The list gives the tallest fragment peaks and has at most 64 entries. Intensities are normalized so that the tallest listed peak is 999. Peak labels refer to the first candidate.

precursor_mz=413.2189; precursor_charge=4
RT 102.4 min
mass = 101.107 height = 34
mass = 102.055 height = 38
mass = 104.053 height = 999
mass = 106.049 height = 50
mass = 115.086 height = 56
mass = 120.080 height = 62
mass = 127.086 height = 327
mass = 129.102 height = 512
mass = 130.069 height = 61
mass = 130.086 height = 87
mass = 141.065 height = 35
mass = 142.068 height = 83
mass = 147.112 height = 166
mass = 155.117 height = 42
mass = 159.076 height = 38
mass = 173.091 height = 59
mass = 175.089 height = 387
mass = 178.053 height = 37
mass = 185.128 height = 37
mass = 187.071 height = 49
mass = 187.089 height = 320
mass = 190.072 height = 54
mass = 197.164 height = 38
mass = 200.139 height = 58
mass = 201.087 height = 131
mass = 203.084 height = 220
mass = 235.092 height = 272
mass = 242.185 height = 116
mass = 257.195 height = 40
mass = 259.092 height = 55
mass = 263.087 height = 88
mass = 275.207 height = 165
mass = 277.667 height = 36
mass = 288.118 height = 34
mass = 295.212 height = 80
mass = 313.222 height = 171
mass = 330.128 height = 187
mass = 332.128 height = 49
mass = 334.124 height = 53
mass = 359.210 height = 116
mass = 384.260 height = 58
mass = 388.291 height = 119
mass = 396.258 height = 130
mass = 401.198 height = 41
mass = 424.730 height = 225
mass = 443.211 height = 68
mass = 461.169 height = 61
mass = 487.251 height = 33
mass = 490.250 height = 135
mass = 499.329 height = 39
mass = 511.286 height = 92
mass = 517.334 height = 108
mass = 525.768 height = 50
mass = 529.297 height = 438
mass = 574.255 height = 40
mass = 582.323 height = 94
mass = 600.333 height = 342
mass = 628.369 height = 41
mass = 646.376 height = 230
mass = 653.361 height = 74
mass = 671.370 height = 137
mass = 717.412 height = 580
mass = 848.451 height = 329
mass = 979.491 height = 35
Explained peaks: y1 = 147.112, y2 = 275.207, y3 = 388.291, y4 = 517.334, y5 = 646.376, y6 = 717.412, y6++ = 359.210, y7 = 848.451, y7++ = 424.730, y8 = 979.491, y8++ = 490.250, y9++ = 525.768, b2 = 200.139, b3 = 313.222, b5 = 529.297, b6 = 600.333, b7 = 671.370, y1-H2O = 129.102, y1-NH3 = 130.086, y2-H2O = 257.195, y5-H2O = 628.369, b3-H2O = 295.212, b4-H2O = 396.258, b5-H2O = 511.286, b6-H2O = 582.323, b7-H2O = 653.361, a1 = 101.107, internal-DA-CO = 159.076, internal-AE-CO = 173.091, internal-AM-CO = 175.089, internal-AI = 185.128, internal-DA = 187.071, internal-AE = 201.087, internal-AM = 203.084, internal-MM-CO = 235.092, internal-LK = 242.185, internal-EE = 259.092, internal-MM = 263.087, internal-TDA = 288.118, internal-AEE = 330.128, internal-MAE = 332.128, internal-AMM = 334.124, internal-AEEL = 443.211, internal-MAEE = 461.169, immonium E = 102.055, immonium M = 104.053
Candidate peptides:
- KAITDAAMMAEELKK | 0.99
Modifications: none
Chemical formula: C70H124N18O23S2
Calculated monoisotopic mass: 1648.8528 Da
Observed mass: 1648.846 Da

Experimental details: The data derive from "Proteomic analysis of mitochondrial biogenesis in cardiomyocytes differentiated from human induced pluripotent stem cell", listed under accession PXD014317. Species listed for the study: Homo sapiens and Mus musculus. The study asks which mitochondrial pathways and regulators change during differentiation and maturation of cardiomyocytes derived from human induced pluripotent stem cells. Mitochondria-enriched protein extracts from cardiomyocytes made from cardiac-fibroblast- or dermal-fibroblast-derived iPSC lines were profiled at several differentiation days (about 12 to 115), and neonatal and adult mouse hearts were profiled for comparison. Protease: trypsin. Instrument | Q Exactive.